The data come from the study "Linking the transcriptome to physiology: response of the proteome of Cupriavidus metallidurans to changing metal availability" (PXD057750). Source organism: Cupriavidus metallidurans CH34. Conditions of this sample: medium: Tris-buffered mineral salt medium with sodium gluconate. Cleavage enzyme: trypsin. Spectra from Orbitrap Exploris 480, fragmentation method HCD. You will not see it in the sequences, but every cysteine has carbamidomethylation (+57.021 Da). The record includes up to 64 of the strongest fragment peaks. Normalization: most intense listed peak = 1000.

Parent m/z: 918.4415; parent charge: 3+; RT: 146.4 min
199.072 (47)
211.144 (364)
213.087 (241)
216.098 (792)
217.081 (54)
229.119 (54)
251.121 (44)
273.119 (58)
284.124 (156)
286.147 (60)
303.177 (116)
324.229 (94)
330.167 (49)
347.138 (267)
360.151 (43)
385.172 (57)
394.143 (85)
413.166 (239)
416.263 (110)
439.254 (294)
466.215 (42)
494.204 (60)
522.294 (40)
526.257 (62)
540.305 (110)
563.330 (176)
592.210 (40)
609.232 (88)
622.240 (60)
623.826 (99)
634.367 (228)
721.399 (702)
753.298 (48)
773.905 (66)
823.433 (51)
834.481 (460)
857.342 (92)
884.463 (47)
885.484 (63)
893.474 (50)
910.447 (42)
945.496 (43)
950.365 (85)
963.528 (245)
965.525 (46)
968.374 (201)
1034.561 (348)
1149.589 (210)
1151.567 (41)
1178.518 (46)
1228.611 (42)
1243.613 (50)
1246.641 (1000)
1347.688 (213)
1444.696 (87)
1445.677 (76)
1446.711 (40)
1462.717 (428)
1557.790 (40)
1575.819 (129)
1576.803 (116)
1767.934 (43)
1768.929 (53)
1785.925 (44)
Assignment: SQMFDSSGQPLIDTPDAEISAFLQR - 0.99
PTMs: none | Monoisotopic mass: 2752.3014 Da | Precursor error: +0.5 ppm | Explained intensity: 88% | Bond coverage: 18 of 24 | From protein: Soluble lytic murein transglycosylase (Rmet_0176, Q1LS14) | Residues: 95-119 | Precursor neutral mass: 2752.303 Da | Order not shown by the fragments: S1-Q2, S6-Q9, P10-L11, Q24-R25
Matched peaks:
199.072 (47) (b2-NH3)
211.144 (364) (internal PL)
213.087 (241) (internal PD)
216.098 (792) (b2)
217.081 (54) (internal DT)
229.119 (54) (internal ID)
251.121 (44) (unassigned)
273.119 (58) (internal SGQ)
284.124 (156) (internal PDA)
286.147 (60) (y2-NH3)
303.177 (116) (y2)
324.229 (94) (internal PLI)
330.167 (49) (internal IDT)
347.138 (267) (b3)
360.151 (43) (internal SSGQ)
385.172 (57) (internal TPDA)
394.143 (85) (internal MFD)
413.166 (239) (internal PDAE)
416.263 (110) (y3)
439.254 (294) (internal PLID)
466.215 (42) (unassigned)
494.204 (60) (b4)
522.294 (40) (unassigned)
526.257 (62) (unassigned)
540.305 (110) (internal PLIDT)
563.330 (176) (y4)
592.210 (40) (b5-NH3)
609.232 (88) (b5)
622.240 (60) (unassigned)
623.826 (99) (y11^2)
634.367 (228) (y5)
721.399 (702) (y6)
753.298 (48) (unassigned)
773.905 (66) (unassigned)
823.433 (51) (unassigned)
834.481 (460) (y7)
857.342 (92) (unassigned)
884.463 (47) (y16-H2O^2)
885.484 (63) (unassigned)
893.474 (50) (y16^2)
910.447 (42) (unassigned)
945.496 (43) (unassigned)
950.365 (85) (b9-H2O)
963.528 (245) (y8)
965.525 (46) (unassigned)
968.374 (201) (b9)
1034.561 (348) (y9)
1149.589 (210) (y10)
1151.567 (41) (unassigned)
1178.518 (46) (b11)
1228.611 (42) (unassigned)
1243.613 (50) (unassigned)
1246.641 (1000) (y11)
1347.688 (213) (y12)
1444.696 (87) (y13-H2O)
1445.677 (76) (y13-NH3)
1446.711 (40) (unassigned)
1462.717 (428) (y13)
1557.790 (40) (y14-H2O)
1575.819 (129) (unassigned)
1576.803 (116) (unassigned)
1767.934 (43) (y16-H2O)
1768.929 (53) (y16-H2O+i)
1785.925 (44) (y16)